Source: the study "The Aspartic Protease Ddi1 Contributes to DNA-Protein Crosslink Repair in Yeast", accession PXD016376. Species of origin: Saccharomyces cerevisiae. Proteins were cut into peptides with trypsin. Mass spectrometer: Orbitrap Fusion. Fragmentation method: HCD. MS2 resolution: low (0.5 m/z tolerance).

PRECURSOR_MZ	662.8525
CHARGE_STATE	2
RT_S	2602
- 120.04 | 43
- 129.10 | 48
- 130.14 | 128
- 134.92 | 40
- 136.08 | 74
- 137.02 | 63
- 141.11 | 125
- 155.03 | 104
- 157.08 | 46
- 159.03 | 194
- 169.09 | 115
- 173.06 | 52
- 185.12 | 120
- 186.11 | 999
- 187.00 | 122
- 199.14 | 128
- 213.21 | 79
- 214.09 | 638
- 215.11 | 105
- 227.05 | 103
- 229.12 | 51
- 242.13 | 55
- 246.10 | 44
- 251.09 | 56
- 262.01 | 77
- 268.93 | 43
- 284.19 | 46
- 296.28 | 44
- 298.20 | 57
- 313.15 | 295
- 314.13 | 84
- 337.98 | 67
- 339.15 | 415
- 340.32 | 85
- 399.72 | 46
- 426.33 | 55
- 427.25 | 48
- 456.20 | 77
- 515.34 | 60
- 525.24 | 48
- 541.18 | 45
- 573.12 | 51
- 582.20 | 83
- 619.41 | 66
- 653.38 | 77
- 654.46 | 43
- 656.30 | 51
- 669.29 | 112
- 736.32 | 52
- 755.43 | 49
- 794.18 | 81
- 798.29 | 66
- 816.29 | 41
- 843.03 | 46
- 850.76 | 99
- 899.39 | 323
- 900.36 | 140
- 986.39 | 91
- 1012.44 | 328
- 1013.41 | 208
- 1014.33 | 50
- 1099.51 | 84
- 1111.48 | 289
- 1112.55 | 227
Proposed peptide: NVVITESGWPSK(+8) (0.99)
Mods: a heavy SILAC label on K12 | Elemental formula: C53[13C]6H93N13[15N]2O19 | Monoisotopic mass: 1323.6914 Da | Precursor error: -0.7 ppm | Bond coverage: 10 of 11 | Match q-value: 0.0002 | Source protein: Probable family 17 glucosidase SCW4 (SCW4, P53334) | Residues: 318-329 | Neutral mass: 1323.690 Da
Assignments:
- 155.03: y1
- 242.13: y2
- 339.15: y3
- 525.24: y4
- 582.20: y5
- 669.29: y6
- 798.29: y7
- 399.72: y7 2+
- 899.39: y8
- 1012.44: y9
- 1111.48: y10
- 214.09: b2
- 313.15: b3
- 426.33: b4
- 656.30: b6
- 986.39: b9
- 186.11: a2
- 159.03: immonium W
- 900.36: y8 M+1
- 1013.41: y9 M+1
- 1112.55: y10 M+1